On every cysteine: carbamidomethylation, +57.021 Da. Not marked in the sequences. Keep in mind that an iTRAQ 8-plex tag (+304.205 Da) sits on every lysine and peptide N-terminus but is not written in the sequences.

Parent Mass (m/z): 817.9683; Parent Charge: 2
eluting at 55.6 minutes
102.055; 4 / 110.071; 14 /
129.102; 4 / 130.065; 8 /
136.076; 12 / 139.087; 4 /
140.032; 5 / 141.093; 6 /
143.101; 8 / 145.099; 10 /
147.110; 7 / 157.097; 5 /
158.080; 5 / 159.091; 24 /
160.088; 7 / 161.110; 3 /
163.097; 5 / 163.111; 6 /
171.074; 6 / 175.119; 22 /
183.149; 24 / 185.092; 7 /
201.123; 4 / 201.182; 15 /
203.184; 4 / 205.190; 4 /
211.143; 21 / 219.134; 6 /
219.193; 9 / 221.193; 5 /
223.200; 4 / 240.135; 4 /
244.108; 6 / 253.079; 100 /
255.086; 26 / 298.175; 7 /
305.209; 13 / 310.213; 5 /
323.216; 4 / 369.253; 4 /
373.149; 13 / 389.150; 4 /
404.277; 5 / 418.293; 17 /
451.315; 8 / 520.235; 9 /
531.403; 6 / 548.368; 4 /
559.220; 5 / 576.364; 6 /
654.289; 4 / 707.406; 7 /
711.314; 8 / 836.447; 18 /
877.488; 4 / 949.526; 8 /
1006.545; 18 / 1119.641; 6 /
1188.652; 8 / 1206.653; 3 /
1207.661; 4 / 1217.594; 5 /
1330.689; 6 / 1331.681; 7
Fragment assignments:
m/z 219.134: y2 +VT
m/z 576.364: b3 +GTL
m/z 707.406: b4 +M
m/z 836.447: b5 +E
m/z 949.526: b6 +L
m/z 1006.545: b7 +G
m/z 1119.641: b8 +I
m/z 1206.653: b9 +S
m/z 102.055: y1-H2O
m/z 201.123: y2-H2O
m/z 1188.652: b9-H2O
m/z 548.368: a3
m/z 1207.661: b9 isotope
Peptide: GTLMELGISPIVT (prob. 90%)
Mods: only the fixed ones; Elemental formula: C66[13C]7H127N16[15N]O22S; Explained intensity: 16%; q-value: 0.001; Termini: one end was not made by the enzyme; Stretches of unproven order: G1-L3, P10-I11, V12-T13

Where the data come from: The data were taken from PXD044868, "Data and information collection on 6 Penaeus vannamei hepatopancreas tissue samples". Sample source (organism): Penaeus vannamei. Sample details: material: hepatopancreas; treatment: white spot syndrome virus infection; time: 12 h post infection. The proteins were cleaved with trypsin. Analysis was carried out on Q Exactive HF.